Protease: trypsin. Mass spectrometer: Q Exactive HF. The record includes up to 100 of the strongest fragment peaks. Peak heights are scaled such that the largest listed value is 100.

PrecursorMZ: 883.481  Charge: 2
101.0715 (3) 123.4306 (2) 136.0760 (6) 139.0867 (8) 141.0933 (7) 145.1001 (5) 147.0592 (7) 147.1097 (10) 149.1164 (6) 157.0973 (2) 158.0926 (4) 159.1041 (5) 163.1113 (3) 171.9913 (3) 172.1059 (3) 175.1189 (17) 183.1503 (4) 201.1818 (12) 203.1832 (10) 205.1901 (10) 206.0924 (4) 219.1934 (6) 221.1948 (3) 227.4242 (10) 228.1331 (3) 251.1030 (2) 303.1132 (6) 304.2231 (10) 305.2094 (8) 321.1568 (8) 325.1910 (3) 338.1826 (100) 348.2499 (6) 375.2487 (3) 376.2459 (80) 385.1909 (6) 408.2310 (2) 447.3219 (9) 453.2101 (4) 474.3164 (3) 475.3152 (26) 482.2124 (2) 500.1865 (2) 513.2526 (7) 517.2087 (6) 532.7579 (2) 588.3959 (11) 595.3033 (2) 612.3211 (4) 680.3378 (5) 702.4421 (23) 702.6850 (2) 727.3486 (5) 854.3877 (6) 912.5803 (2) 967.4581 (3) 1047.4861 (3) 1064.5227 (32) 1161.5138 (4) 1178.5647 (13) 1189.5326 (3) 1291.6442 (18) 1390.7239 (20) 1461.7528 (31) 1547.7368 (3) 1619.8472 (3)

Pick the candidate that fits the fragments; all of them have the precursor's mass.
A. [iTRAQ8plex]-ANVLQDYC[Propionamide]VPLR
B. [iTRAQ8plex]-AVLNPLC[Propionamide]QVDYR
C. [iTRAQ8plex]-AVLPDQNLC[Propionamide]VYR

B, that is, [iTRAQ8plex]-AVLNPLC[Propionamide]QVDYR.

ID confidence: 0.90
Assigned peaks: {"Q immonium": 101.07, "Y immonium": 136.08, "y1-NH3": 158.09, "y1": 175.12, "int(LN)": 228.13, "int(C[Propionamide]Q)": 303.11, "y2-NH3": 321.16, "y2": 338.18, "a1": 348.25, "b1": 376.25, "int(PLC[Propionamide])": 385.19, "a2": 447.32, "y3": 453.21, "b2": 475.32, "int(C[Propionamide]QVD)": 517.21, "y8++": 532.76, "b3": 588.40, "int(PLC[Propionamide]QV)": 612.32, "y5": 680.34, "b4": 702.44, "int(PLC[Propionamide]QVD)": 727.35, "y6": 854.39, "b6": 912.58, "y7": 967.46, "y8-NH3": 1047.49, "y8": 1064.52, "y9-NH3": 1161.51, "y9": 1178.56, "y10": 1291.64, "y11": 1390.72}